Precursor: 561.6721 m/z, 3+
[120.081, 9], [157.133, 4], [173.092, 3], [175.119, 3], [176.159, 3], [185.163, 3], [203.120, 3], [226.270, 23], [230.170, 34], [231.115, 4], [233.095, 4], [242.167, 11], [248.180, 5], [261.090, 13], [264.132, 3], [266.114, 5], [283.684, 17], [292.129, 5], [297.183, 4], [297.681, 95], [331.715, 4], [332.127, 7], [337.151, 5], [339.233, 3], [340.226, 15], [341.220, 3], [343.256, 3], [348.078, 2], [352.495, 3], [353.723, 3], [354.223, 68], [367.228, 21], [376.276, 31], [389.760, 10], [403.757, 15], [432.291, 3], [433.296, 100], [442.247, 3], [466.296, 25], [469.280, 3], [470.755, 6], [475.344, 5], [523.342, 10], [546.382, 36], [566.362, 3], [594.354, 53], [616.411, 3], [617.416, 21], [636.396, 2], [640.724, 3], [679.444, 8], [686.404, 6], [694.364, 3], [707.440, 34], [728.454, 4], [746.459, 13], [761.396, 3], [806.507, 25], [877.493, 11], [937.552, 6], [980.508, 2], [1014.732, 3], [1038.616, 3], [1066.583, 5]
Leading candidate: (+229.16)-HVQLVMEAIGK(+229.16)
Estimated confidence: confident
Elemental formula: C70[13C]8H133N17[15N]2O19S
Calculated mass: 1681.9955 Da
Error: -0.6 ppm
Intensity explained: 77%
Cleavages seen: 10 of 10
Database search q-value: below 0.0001
Source protein: RRP12-like protein (RRP12, Q5JTH9)
Residues the ladder does not order: none
Interpreted peaks: 376.276 (y1), 433.296 (y2), 546.382 (y3), 617.416 (y4), 746.459 (y5), 877.493 (y6), 367.228 (b1), 466.296 (b2), 594.354 (b3), 297.681 (b3(2+)), 707.440 (b4), 354.223 (b4(2+)), 806.507 (b5), 403.757 (b5(2+)), 937.552 (b6), 469.280 (b6(2+)), 1066.583 (b7), 728.454 (y5-H2O), 339.233 (a1), 566.362 (a3), 679.444 (a4), 203.120 (int(VM-CO)), 231.115 (int(VM)), 233.095 (int(ME-CO)), 261.090 (int(ME)), 332.127 (int(MEA)), 341.220 (int(VQL)), 230.170 (tag ion)

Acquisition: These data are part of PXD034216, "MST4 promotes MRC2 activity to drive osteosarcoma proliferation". The sample analysed here came from Homo sapiens. Sample conditions: strain: SaOS-2; material: osteosarcoma cells; tmt mix: MST4 overexpression and empty vector control, three replicates each. Digested with trypsin. The instrument was Orbitrap Fusion, and the fragmentation method was HCD.